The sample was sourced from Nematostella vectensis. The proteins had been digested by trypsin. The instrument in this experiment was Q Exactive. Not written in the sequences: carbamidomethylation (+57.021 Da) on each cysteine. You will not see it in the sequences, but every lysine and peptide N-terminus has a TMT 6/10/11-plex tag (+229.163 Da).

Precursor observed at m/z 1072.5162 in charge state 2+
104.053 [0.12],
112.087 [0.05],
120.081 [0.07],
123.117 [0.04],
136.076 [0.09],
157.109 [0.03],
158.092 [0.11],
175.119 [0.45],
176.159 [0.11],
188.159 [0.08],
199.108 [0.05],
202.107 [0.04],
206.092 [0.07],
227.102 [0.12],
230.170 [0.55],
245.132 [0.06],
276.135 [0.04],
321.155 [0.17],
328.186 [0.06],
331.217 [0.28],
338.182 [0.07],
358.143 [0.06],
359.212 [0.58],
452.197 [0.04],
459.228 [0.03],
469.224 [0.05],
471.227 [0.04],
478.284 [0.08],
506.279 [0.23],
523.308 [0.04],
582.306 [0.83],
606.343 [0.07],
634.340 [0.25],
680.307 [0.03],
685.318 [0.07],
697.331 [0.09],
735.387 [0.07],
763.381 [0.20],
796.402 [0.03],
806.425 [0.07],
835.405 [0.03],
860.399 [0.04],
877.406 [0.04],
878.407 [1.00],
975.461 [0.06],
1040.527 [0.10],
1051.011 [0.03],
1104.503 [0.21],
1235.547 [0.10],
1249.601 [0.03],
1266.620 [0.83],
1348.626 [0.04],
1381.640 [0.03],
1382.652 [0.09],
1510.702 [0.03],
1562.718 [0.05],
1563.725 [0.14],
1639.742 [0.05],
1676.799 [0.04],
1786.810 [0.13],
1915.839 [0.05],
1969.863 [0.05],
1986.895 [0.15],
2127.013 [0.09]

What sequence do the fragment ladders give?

The 2+ precursor ion, m/z 1072.5162, has neutral mass 2143.018 Da.

The y ions, taken from the C-terminus, build up from water plus a proton (19.018):
y1 175.119: +156.101 = R
y2 338.182: +163.063 = Y
y3 469.224: +131.042 = M
y4 582.306: +113.082 = L/I
y5 697.331: +115.025 = D
y6 796.402: +99.071 = V
y8 1040.527: +244.125 = tentatively F + P, or L/I + M, order unknown
y10 1266.620: +226.093 = tentatively E + P, order unknown
y11 1381.640: +115.020 = D
y12 1510.702: +129.062 = E
End of the y ladder to MH+: 633.32 = a gap of unknown composition

The b series goes from the N-terminus, and its starting value is a proton (1.007):
b1 359.212: +358.205 = E with the terminal +229.16
b2 506.279: +147.067 = F
b3 634.340: +128.061 = Q
b4 763.381: +129.041 = E
b5 878.407: +115.026 = D
b6 975.461: +97.054 = P
b7 1104.503: +129.042 = E
b8 1235.547: +131.044 = M
b9 1348.626: +113.079 = L/I
b11 1562.718: +214.092 = tentatively D + V, order unknown

EFQEDPEMLVDLMYR matches; calculated mass 2143.017 Da. The steps do not tell L from I, so the letters chosen there are not shown by the ladders.

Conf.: 0.99
Peaks accounted for: 175.119 (y1) | 338.182 (y2) | 469.224 (y3) | 582.306 (y4) | 697.331 (y5) | 796.402 (y6) | 1040.527 (y8) | 1266.620 (y10) | 1381.640 (y11) | 1510.702 (y12) | 359.212 (b1) | 506.279 (b2) | 634.340 (b3) | 763.381 (b4) | 878.407 (b5) | 975.461 (b6) | 1104.503 (b7) | 1235.547 (b8) | 1348.626 (b9) | 1562.718 (b11) | 157.109 (y1-H2O) | 158.092 (y1-NH3) | 321.155 (y2-NH3) | 452.197 (y3-NH3) | 680.307 (y5-NH3) | 1249.601 (y10-NH3) | 860.399 (b5-H2O) | 331.217 (a1) | 478.284 (a2) | 606.343 (a3) | 735.387 (a4) | 199.108 (int PE-CO) | 227.102 (int PE) | 245.132 (int ML) | 276.135 (int FQ) | 328.186 (int LVD) | 358.143 (int PEM) | 459.228 (int MLVD) | 471.227 (int PEML) | 685.318 (int PEMLVD) | 104.053 (immonium M) | 112.087 (immonium R-NH3) | 120.081 (immonium F) | 136.076 (immonium Y) | 230.170 (intact tag)